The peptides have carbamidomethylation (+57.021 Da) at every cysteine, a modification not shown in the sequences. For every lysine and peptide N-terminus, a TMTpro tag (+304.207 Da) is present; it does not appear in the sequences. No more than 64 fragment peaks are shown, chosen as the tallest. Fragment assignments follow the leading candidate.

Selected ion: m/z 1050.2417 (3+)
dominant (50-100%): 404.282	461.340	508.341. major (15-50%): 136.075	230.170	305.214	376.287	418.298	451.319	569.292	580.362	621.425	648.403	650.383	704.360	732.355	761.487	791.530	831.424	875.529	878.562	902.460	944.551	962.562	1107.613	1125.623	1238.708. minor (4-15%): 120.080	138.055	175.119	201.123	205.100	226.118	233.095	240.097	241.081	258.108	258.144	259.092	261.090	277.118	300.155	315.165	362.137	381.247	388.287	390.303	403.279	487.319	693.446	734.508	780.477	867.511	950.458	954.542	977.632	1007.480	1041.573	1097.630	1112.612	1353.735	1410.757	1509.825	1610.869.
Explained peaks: 451.319 y1 +K | 508.341 y2 +G | 621.425 y3 +L | 734.508 y4 +I | 791.530 y5 +G | 878.562 y6 +S | 977.632 y7 +V | 404.282 b1 +V | 648.403 b3 +PF | 761.487 b4 +L | 875.529 b5 +N | 962.562 b6 +S | 1125.623 b7 +Y | 1238.708 b8 +I | 1353.735 b9 +D | 1410.757 b10 +G | 1509.825 b11 +V | 1610.869 b12 +T | 944.551 b6-H2O | 1107.613 b7-H2O | 376.287 a1 | 1097.630 a7 | 201.123 internal-VT | 205.100 internal-TM-CO | 233.095 internal-TM | 241.081 internal-EE-H2O | 258.144 internal-GVT | 259.092 internal-EE | 261.090 internal-ME | 315.165 internal-LNS | 362.137 internal-TME | 120.080 immonium F | 136.075 immonium Y | 305.214 intact tag
Likeliest peptide: VPFLNSYIDGVTMEEATVSGILGK (99%)
Intensity explained: 62%
Order not fixed by the main ion series: P2-F3, M13-T17

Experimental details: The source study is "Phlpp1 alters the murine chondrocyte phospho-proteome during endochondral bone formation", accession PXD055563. The sample is from Mus musculus. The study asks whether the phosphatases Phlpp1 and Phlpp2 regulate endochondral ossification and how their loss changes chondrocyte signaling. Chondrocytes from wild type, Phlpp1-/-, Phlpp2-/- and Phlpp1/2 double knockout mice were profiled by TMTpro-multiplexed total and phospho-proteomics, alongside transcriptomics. Sample conditions: material: chondrocytes; extract: total protein (unenriched); fraction: 03. The sample was digested using trypsin. Acquisition was done on Orbitrap Fusion Lumos.